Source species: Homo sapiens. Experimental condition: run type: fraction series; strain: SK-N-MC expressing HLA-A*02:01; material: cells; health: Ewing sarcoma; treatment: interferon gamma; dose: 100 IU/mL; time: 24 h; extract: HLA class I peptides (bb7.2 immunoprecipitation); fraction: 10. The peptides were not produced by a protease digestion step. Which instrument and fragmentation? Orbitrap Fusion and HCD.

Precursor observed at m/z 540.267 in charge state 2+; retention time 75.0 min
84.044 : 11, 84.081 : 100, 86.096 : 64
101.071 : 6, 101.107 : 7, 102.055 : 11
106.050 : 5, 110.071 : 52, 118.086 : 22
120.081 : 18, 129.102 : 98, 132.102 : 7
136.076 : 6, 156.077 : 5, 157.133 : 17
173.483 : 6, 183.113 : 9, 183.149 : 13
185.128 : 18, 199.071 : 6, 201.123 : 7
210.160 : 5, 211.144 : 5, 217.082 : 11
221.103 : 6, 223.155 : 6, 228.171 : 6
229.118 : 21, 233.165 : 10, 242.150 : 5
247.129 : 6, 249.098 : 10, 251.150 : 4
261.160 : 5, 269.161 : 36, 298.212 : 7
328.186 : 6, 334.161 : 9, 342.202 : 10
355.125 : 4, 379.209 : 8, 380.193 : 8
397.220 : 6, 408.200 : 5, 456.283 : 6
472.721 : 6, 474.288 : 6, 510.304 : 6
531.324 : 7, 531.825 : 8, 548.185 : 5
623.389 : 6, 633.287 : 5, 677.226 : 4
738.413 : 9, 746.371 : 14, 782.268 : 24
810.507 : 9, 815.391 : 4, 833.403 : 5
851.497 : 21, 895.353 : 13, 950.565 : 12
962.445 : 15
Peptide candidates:
1) IPDSGYISEV - 45%
2) FLEENISEV - 40%
Precursor neutral mass: 1078.519 Da
Fragment ions (best match): {"86.096": "Imm-L/I", "118.086": "y(1)", "229.118": "y(2)-H2O", "962.445": "b(9)", "746.371": "b(7)", "183.149": "a(2)", "102.055": "Imm-E", "84.044": "Imm-E-H2O", "334.161": "y(3)", "247.129": "y(2)", "136.076": "Imm-Y", "633.287": "b(6)", "211.144": "b(2)", "833.403": "b(8)", "815.391": "b(8)-H2O"}
Looks chimeric with: KVLDILQHI/2 at m/z 539.84, with y(1) 132.102, b(2) 228.171, y(2) 269.161, y(3) 397.220, b(4) 456.283, y(4) 510.304, y(5) 623.389, y(6) 738.413, b(7) 810.507, y(7) 851.497, y(8) 950.565